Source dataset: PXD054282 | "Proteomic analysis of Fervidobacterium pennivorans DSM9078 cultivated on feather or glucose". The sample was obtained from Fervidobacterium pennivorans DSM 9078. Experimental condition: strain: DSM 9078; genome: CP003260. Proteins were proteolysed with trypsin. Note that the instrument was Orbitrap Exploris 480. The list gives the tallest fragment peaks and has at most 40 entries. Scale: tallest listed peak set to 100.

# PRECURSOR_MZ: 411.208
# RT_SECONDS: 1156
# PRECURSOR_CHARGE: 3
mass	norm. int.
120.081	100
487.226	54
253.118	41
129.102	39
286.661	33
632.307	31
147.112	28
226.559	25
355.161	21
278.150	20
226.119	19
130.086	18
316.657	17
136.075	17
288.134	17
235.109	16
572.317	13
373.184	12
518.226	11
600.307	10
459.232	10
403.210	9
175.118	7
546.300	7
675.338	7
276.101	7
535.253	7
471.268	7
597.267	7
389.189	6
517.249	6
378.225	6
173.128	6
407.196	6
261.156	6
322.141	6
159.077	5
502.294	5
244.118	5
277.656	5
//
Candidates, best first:
1. TDRNIPQEMK (0.99)
PTMs: none; Elemental formula: C50H86N16O18S; Calculated mass: 1230.6027 Da; Cleavages seen: 7 of 9; Protein: Uncharacterized protein (Ferpe_0829, H9UBQ2); Residues: 55-64; Taxon: Fervidobacterium pennivorans; Observed mass: 1230.602 Da
Peaks accounted for:
m/z 129.102: y(1)-H2O
m/z 130.086: y(1)-NH3
m/z 147.112: y(1)
m/z 235.109: b(4)-H2O²⁺
m/z 244.118: b(4)²⁺
m/z 278.150: y(2)
m/z 316.657: y(5)²⁺
m/z 355.161: internal PQE
m/z 373.184: b(3)
m/z 389.189: y(3)-H2O
m/z 407.196: y(3)
m/z 459.232: a(4)
m/z 487.226: b(4)
m/z 517.249: y(4)-H2O
m/z 518.226: y(4)-NH3
m/z 535.253: y(4)
m/z 572.317: a(5)
m/z 600.307: b(5)
m/z 632.307: y(5)